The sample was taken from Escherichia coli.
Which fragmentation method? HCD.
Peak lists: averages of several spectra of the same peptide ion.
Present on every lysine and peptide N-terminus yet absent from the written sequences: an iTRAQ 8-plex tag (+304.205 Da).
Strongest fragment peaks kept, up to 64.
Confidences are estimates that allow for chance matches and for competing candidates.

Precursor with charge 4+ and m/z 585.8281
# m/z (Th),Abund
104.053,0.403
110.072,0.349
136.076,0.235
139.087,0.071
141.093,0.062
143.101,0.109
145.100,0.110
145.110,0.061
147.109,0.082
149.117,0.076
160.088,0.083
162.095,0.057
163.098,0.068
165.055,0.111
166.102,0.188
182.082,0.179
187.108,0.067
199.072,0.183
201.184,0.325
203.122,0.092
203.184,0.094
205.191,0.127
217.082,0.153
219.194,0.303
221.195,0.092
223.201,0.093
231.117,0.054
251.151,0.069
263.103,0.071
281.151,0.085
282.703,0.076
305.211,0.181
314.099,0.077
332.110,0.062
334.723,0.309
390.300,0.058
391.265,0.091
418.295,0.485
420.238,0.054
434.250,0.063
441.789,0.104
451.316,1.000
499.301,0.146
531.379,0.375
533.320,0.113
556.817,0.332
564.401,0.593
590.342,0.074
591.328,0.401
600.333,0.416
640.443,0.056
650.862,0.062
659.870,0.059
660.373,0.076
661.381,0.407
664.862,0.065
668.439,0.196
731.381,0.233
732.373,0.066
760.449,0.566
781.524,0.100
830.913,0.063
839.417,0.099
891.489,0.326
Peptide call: IIHLTDDSFDTDVLK
Probability correct: 99%
Not ruled out: n/a
Bonds covered: 12 of 14; Source protein: Thioredoxin 1 (trxA, P0AA25); Residues: 5-19; Residues whose order the peaks leave open: F9-D10, T11-D12
Labelled peaks: 110.072 = immonium H | 199.072 = internal TD-H2O | 217.082 = internal TD | 251.151 = internal IH | 263.103 = internal FD | 282.703 = y2^2 | 305.211 = whole tag | 314.099 = internal TDD-H2O | 332.110 = internal TDD | 334.723 = b3^2 | 390.300 = a1 | 391.265 = b4^2 | 418.295 = b1 | 441.789 = b5^2 | 451.316 = y1 | 499.301 = b6^2 | 531.379 = b2 | 556.817 = b7^2 | 564.401 = y2 | 591.328 = b8-H2O^2 | 600.333 = b8^2 | 640.443 = a3 | 664.862 = b9-H2O^2 | 668.439 = b3 | 731.381 = b10^2 | 781.524 = b4 | 839.417 = b12^2